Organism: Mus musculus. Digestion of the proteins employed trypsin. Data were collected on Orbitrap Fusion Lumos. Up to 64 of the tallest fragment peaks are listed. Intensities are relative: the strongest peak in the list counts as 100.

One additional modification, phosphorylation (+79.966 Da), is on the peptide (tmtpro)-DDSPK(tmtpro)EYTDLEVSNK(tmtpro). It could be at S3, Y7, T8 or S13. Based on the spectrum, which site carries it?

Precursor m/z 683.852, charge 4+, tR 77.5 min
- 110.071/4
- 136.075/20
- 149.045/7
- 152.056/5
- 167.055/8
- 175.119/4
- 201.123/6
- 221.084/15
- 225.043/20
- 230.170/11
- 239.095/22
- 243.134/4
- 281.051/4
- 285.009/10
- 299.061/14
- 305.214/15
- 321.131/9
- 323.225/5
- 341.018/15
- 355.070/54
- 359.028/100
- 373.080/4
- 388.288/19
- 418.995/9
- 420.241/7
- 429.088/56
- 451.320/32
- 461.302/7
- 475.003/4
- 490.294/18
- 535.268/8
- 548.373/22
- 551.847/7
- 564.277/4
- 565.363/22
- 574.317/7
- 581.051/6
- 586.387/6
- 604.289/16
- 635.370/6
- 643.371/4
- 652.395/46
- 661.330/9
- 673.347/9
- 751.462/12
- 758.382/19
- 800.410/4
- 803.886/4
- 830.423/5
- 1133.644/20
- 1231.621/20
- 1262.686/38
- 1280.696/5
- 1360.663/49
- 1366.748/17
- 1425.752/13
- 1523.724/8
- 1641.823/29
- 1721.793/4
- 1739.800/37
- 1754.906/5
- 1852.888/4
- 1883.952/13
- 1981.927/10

The modification must be on S3, not on Y7, to fit b5 at 1231.621 and b6 at 1360.663. With the modification on S3 there is a fit to b5 at 1231.621, b6 at 1360.663 and b7 at 1523.724; with it on T8 there is not. y3 at 652.395, b6 at 1360.663 and b9 at 1739.800 can be matched with the modification on S3, but not with it on S13. The modified residue is S3: (tmtpro)-DDS(ph)PK(tmtpro)EYTDLEVSNK(tmtpro).

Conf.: very high
Fragment matches:
136.075,Imm-Y
243.134,LE internal
305.214,intact tag
420.241,b1
451.320,y1
535.268,b2
565.363,y2
604.289,b3-H3PO4
635.370,y3-NH3
652.395,y3
751.462,y4
803.886,b8-H2O++
1133.644,b5-H3PO4
1231.621,b5
1262.686,b6-H3PO4
1360.663,b6
1425.752,b7-H3PO4
1523.724,b7
1641.823,b9-H3PO4
1721.793,b9-H2O
1739.800,b9
1754.906,b10-H3PO4
1852.888,b10
1883.952,b11-H3PO4
1981.927,b11